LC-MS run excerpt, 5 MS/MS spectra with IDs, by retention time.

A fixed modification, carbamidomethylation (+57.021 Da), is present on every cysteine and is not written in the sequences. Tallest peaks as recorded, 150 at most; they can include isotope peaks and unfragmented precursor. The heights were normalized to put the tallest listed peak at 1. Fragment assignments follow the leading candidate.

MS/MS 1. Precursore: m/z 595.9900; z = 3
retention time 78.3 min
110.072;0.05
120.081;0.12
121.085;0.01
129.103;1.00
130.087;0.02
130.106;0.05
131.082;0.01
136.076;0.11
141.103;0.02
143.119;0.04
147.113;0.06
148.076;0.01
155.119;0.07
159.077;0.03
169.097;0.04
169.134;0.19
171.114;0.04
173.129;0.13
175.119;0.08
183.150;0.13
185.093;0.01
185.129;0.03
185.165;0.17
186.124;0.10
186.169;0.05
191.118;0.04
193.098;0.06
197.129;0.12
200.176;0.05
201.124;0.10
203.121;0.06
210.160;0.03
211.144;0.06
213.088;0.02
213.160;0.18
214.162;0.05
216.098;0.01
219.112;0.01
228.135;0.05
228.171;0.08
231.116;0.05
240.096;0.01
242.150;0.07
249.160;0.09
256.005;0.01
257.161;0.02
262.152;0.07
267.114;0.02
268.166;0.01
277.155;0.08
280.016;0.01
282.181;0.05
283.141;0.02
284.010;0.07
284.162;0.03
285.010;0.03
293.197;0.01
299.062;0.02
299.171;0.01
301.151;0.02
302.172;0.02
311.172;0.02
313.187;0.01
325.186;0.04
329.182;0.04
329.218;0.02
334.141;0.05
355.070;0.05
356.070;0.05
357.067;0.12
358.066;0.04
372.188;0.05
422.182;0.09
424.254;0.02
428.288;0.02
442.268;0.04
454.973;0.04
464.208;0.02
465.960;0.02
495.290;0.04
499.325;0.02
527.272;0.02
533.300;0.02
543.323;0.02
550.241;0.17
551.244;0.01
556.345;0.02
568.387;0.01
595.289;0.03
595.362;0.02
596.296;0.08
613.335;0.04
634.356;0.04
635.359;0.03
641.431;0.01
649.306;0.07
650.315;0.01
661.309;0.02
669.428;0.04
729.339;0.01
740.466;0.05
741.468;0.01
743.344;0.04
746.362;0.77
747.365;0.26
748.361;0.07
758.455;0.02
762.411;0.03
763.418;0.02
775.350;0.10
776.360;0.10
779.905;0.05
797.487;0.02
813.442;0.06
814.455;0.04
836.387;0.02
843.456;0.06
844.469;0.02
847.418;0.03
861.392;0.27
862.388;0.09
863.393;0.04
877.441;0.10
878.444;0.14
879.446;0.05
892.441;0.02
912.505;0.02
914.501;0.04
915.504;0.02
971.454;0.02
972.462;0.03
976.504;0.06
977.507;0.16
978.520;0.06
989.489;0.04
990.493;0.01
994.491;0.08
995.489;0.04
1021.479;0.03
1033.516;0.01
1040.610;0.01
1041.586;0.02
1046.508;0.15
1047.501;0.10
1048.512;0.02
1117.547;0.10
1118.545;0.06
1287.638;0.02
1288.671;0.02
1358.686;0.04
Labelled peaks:
- 175.119: y1 +R
- 262.152: y2 +S
- 422.182: y3 +C
- 550.241: y4 +Q
- 649.306: y5 +V
- 746.362: y6 +P
- 861.392: y7 +D
- 989.489: y8 +K
- 1046.508: y9 +G
- 1117.547: y10 +A
- 1287.638: y12 +GL
- 1358.686: y13 +A
- 779.905: y15++ +TV
- 228.171: b2 +KV
- 329.218: b3 +T
- 428.288: b4 +V
- 499.325: b5 +A
- 556.345: b6 +G
- 669.428: b7 +L
- 740.466: b8 +A
- 797.487: b9 +G
- 1040.610: b11 +KD
- 267.114: y4-NH3++
- 729.339: y6-NH3
- 972.462: y8-NH3
- 210.160: b2-H2O
- 211.144: b2-NH3
- 200.176: a2
- 641.431: a7
- 228.135: internal-VAG
- 242.150: internal-AGL
- 257.161: internal-AGK
- 299.171: internal-GLAG
- 301.151: internal-GKD
- 313.187: internal-AGLA
- 325.186: internal-PVQ
- 329.182: internal-TVAG
- 372.188: internal-AGKD
- 551.244: y4 isotope
- 650.315: y5 isotope
- 741.468: b8 isotope
- 747.365: y6 isotope
- 862.388: y7 isotope
- 863.393: y7 2nd isotope
- 990.493: y8 isotope
- 1118.545: y10 isotope
Best match: KVTVAGLAGKDPVQCSR (prob. 0.90)
Chemical formula: C75H132N24O24S
Error: -4.8 ppm
Matched intensity: 34%

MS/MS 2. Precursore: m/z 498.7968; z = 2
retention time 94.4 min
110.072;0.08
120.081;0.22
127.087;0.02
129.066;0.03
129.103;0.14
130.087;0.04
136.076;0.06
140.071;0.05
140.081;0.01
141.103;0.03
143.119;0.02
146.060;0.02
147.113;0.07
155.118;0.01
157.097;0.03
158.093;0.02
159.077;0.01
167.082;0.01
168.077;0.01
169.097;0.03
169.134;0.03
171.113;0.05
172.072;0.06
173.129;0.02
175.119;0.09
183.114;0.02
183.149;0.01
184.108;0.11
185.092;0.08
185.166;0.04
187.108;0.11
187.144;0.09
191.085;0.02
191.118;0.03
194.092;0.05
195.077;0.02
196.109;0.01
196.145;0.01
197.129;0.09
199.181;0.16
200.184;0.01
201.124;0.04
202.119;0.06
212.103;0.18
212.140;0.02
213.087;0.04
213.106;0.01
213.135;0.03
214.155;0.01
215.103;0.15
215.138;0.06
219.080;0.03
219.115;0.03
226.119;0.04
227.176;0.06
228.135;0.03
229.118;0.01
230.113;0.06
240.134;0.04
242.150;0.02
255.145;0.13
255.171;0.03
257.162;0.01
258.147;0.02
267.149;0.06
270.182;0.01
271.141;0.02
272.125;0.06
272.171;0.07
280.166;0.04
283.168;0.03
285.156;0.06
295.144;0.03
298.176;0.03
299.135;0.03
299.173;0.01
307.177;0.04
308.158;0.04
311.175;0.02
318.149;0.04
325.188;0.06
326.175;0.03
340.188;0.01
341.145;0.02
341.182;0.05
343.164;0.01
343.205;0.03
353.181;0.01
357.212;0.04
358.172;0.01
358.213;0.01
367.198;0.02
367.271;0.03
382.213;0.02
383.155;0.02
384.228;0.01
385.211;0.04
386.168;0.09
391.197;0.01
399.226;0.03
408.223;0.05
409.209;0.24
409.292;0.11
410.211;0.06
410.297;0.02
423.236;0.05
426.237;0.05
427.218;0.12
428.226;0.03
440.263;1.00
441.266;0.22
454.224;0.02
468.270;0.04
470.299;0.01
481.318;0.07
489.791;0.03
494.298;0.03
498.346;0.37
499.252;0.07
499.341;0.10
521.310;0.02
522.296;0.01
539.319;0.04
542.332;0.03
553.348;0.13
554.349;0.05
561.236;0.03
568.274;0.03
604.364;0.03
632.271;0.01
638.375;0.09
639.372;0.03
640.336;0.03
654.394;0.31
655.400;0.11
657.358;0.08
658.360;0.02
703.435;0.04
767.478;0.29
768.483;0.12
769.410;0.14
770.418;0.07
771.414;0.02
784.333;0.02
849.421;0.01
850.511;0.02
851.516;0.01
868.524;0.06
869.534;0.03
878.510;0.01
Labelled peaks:
- 175.119: y1 +R
- 272.171: y2 +P
- 343.205: y3 +A
- 440.263: y4 +P
- 553.348: y5 +I
- 767.478: y7 +LT
- 868.524: y8 +T
- 230.113: b2 +QT
- 158.093: y1-NH3
- 255.145: y2-NH3
- 423.236: y4-NH3
- 850.511: y8-H2O
- 212.103: b2-H2O
- 213.087: b2-NH3
- 325.188: b3-H2O
- 326.175: b3-NH3
- 426.237: b4-H2O
- 427.218: b4-NH3
- 539.319: b5-H2O
- 202.119: a2
- 489.791: precursor-H2O++
- 141.103: internal-PA-CO
- 169.097: internal-PA
- 187.144: internal-TL-CO
- 197.129: internal-TL-H2O
- 215.138: internal-TL
- 213.106: b2-H2O isotope
- 428.226: b4-NH3 isotope
- 441.266: y4 isotope
- 554.349: y5 isotope
- 768.483: y7 isotope
- 851.516: y8-H2O isotope
- 869.534: y8 isotope
Best match: QTLTIPAPR (prob. 0.99)
Chemical formula: C44H77N13O13
Error: +2.7 ppm
Matched intensity: 37%

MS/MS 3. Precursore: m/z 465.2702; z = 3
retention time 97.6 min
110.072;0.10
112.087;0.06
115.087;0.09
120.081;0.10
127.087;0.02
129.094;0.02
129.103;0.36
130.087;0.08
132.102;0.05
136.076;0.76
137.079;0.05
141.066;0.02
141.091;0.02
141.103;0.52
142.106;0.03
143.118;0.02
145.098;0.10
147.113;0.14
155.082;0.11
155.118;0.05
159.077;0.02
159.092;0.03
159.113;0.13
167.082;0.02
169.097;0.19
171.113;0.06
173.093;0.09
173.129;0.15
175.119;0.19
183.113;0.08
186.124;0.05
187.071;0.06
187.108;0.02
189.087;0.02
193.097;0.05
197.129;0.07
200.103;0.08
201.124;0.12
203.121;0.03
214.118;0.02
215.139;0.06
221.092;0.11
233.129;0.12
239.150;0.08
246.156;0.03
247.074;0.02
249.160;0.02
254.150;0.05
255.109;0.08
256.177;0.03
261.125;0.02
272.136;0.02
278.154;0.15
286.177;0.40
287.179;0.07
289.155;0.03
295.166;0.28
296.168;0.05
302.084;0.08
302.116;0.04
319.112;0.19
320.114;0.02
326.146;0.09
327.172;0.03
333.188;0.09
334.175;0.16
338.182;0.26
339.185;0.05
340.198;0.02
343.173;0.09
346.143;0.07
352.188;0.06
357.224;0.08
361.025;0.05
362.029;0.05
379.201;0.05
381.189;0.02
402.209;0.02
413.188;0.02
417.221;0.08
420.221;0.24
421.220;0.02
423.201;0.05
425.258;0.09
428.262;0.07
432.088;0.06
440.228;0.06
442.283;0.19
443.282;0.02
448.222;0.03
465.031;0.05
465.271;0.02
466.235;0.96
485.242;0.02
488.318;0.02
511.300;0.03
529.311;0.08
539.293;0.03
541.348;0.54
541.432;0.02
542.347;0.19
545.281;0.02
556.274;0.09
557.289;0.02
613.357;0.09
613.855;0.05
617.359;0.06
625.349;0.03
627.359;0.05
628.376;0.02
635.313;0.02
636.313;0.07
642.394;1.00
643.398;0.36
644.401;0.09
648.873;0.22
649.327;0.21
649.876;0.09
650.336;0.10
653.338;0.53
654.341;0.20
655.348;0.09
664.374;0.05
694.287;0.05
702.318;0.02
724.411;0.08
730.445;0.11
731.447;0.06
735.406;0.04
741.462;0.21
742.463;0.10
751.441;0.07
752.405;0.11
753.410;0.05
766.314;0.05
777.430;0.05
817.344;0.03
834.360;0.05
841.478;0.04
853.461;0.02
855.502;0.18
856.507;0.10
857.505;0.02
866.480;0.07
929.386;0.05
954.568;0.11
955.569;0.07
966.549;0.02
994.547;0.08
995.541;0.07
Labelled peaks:
- 132.102: y1 +L
- 286.177: y3 +PG
- 442.283: y4 +R
- 541.348: y5 +V
- 642.394: y6 +T
- 741.462: y7 +V
- 855.502: y8 +N
- 428.262: y8++
- 954.568: y9 +V
- 613.357: y11++ +DR
- 648.873: y12++ +A
- 169.097: b2 +PA
- 440.228: b4 +DR
- 539.293: b5 +V
- 653.338: b6 +N
- 327.172: b6++
- 752.405: b7 +V
- 853.461: b8 +T
- 171.113: y2-H2O
- 425.258: y4-NH3
- 423.201: b4-NH3
- 636.313: b6-NH3
- 141.103: a2
- 511.300: a5
- 724.411: a7
- 465.271: precursor+++
- 343.173: internal-ADR
- 357.224: internal-TVR
- 112.087: imm R-NH3
- 142.106: a2 isotope
- 287.179: y3 isotope
- 443.282: y4 isotope
- 542.347: y5 isotope
- 613.855: y11++ isotope
- 643.398: y6 isotope
- 644.401: y6 2nd isotope
- 654.341: b6 isotope
- 655.348: b6 2nd isotope
- 742.463: y7 isotope
- 753.410: b7 isotope
- 856.507: y8 isotope
- 857.505: y8 2nd isotope
- 955.569: y9 isotope
Best match: PADRVNVTVRPGL (prob. 0.99)
Chemical formula: C60H104N20O18
Error: +3.6 ppm
Matched intensity: 42%

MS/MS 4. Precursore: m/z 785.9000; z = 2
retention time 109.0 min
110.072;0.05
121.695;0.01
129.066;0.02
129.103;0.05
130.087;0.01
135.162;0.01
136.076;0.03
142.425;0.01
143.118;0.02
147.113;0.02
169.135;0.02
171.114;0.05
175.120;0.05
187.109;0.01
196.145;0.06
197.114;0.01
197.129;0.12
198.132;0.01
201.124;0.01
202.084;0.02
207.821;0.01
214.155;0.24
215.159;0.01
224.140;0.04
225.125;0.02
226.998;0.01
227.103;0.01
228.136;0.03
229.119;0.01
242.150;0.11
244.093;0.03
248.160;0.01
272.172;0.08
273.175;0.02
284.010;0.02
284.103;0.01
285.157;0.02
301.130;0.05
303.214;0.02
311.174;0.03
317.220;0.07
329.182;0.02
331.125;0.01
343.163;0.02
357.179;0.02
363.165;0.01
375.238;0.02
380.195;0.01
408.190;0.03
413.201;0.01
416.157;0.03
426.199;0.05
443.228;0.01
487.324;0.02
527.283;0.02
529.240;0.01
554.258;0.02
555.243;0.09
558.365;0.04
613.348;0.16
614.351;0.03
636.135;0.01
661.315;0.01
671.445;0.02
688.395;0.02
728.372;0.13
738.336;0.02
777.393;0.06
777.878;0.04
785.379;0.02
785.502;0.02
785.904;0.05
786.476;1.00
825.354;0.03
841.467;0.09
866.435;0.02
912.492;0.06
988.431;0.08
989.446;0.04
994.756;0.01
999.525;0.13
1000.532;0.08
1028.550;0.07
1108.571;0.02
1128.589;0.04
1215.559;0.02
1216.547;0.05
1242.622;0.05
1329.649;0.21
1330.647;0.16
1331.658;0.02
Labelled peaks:
- 147.113: y1 +K
- 303.214: y2 +R
- 613.348: y4 +FY
- 728.372: y5 +D
- 841.467: y6 +I
- 912.492: y7 +A
- 999.525: y8 +S
- 1128.589: y9 +E
- 1242.622: y10 +N
- 1329.649: y11 +S
- 242.150: b2 +QI
- 329.182: b3 +S
- 443.228: b4 +N
- 129.103: y1-H2O
- 130.087: y1-NH3
- 224.140: b2-H2O
- 225.125: b2-NH3
- 311.174: b3-H2O
- 426.199: b4-NH3
- 554.258: b5-H2O
- 555.243: b5-NH3
- 214.155: a2
- 777.393: precursor-NH3++
- 785.904: precursor++
- 201.124: internal-IS
- 202.084: internal-SN
- 229.119: internal-ID
- 244.093: internal-NE
- 331.125: internal-SNE
- 136.076: imm Y
- 215.159: a2 isotope
- 614.351: y4 isotope
- 1000.532: y8 isotope
- 1330.647: y11 isotope
- 1331.658: y11 2nd isotope
Best match: QISNESAIDFYRK (prob. 0.99)
Chemical formula: C69H107N19O23
Error: +4.3 ppm
Matched intensity: 46%

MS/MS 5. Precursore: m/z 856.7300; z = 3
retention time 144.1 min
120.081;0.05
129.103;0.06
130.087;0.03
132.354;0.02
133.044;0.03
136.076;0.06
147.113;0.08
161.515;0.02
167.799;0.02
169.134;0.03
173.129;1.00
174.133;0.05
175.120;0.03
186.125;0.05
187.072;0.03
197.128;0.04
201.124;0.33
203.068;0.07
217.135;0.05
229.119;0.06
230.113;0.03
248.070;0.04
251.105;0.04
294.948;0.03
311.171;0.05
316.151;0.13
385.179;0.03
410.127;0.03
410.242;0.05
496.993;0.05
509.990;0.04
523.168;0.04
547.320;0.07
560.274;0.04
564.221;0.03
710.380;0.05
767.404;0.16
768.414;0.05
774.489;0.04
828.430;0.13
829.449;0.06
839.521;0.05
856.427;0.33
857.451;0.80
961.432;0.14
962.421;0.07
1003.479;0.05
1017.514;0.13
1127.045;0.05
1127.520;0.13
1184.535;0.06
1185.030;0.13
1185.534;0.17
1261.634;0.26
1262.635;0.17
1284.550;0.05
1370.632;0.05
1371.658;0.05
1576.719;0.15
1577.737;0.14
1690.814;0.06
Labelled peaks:
- 147.113: y1 +K
- 547.320: y6
- 710.380: y7 +Y
- 767.404: y8 +G
- 1017.514: y10 +SY
- 1261.634: y12 +PF
- 1576.719: y15 +GEE
- 1003.479: y19++
- 1184.535: y22++ +DSC
- 201.124: b2 +SL
- 316.151: b3 +D
- 129.103: y1-H2O
- 130.087: y1-NH3
- 385.179: b4-H2O
- 173.129: a2
- 186.125: internal-GK
- 187.072: internal-GE
- 203.068: internal-DS
- 229.119: internal-LD
- 230.113: internal-TQ
- 248.070: internal-SC
- 251.105: internal-SY
- 120.081: imm F
- 133.044: imm C(cam)
- 136.076: imm Y
- 174.133: a2 isotope
- 768.414: y8 isotope
- 1185.030: y22++ isotope
- 1185.534: y22++ 2nd isotope
- 1262.635: y12 isotope
Best match: SLDSCSTQLGEEPFSYGYGGTGKK (prob. 0.90)
Chemical formula: C110H166N28O41S
Error: +7.6 ppm
Matched intensity: 57%

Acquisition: Sample origin: Homo sapiens. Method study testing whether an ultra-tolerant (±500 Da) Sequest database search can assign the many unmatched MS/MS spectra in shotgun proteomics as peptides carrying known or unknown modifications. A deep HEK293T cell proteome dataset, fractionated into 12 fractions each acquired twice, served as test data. The sample: strain: HEK293T; material: cells; method: Q Exactive, data-dependent MS/MS. MS/MS fragmentation: HCD.